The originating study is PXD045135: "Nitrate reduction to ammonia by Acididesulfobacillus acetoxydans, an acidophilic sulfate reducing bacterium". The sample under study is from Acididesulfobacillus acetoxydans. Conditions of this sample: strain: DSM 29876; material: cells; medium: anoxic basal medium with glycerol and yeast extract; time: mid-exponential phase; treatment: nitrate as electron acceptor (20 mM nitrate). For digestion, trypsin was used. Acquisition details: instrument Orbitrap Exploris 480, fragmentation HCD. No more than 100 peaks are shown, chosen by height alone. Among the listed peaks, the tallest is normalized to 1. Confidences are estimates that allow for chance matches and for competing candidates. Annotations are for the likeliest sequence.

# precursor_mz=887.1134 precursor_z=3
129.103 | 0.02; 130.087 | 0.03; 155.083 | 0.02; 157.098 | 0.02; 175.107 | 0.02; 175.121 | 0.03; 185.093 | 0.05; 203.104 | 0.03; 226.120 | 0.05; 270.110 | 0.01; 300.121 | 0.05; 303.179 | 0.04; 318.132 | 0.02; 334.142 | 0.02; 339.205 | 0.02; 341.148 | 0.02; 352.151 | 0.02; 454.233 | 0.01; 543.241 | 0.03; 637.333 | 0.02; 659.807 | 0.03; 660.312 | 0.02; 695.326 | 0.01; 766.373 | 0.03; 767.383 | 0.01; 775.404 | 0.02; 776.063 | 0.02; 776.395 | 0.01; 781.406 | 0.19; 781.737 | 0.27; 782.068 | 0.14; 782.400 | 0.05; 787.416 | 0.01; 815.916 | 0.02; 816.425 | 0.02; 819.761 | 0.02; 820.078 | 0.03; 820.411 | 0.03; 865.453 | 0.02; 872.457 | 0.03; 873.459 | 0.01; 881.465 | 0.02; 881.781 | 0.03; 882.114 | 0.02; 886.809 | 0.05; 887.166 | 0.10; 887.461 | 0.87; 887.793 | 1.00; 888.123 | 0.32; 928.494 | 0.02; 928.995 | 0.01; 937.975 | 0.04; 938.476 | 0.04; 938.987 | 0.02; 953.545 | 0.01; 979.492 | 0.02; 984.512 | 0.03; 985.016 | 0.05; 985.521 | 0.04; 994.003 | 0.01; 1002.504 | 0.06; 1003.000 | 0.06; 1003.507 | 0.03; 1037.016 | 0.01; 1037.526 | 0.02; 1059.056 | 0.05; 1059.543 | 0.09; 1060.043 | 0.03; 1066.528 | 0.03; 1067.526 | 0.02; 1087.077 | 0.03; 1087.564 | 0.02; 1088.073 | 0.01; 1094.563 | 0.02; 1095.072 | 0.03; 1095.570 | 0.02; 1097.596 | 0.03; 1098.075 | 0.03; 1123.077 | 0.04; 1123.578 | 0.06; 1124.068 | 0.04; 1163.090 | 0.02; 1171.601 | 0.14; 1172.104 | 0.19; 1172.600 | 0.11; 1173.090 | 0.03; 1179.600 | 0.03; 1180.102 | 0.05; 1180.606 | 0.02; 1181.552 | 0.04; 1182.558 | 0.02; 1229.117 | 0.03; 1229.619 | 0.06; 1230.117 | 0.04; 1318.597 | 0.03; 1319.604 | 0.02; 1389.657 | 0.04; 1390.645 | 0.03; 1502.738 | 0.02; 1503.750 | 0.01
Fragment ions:
155.083 → int. PG
175.107 → a2+
175.121 → y1+
185.093 → b2-H2O+
203.104 → b2+
226.120 → int. PGA
270.110 → int. DPG
300.121 → b3-H2O+
318.132 → b3+
339.205 → int. PGAL
341.148 → int. DPGA
543.241 → b6+
637.333 → y5+
659.807 → y11++
660.312 → y11++ iso1
695.326 → y12++
766.373 → y6+
767.383 → y6+ iso1
781.406 → y21+++
781.737 → y21+++ iso1
782.068 → y21+++ iso2
782.400 → y21+++ iso3
815.916 → y14++
816.425 → y14++ iso1
865.453 → y7+
872.457 → y15++
937.975 → y16++
938.476 → y16++ iso1
979.492 → y8+
994.003 → y17-NH3++
1002.504 → y17++
1003.000 → y17++ iso1
1003.507 → y17++ iso2
1059.056 → y18++
1066.528 → y9+
1067.526 → y9+ iso1
1094.563 → y19++
1095.072 → y19++ iso1
1095.570 → y19++ iso2
1123.077 → y20++
1123.578 → y20++ iso1
1163.090 → y21-NH3++
1171.601 → y21++
1172.104 → y21++ iso1
1172.600 → y21++ iso2
1181.552 → y10+
1182.558 → y10+ iso1
1229.117 → y22++
1229.619 → y22++ iso1
1230.117 → y22++ iso2
1318.597 → y11+
1319.604 → y11+ iso1
1389.657 → y12+
1502.738 → y13+
1503.750 → y13+ iso1
Top candidate: TTDPGALEMLKIAHDSNVETVFDR (99%)
Modified residues: none | Formula: C114H183N31O40S | Monoisotopic mass: 2658.2959 Da | Precursor error: +8.4 ppm | Backbone bonds with an ion: 19 of 23 | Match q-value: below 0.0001 | Organism: Acididesulfobacillus acetoxydans | Precursor neutral mass: 2658.318 Da | Order not shown by the fragments: T20-D23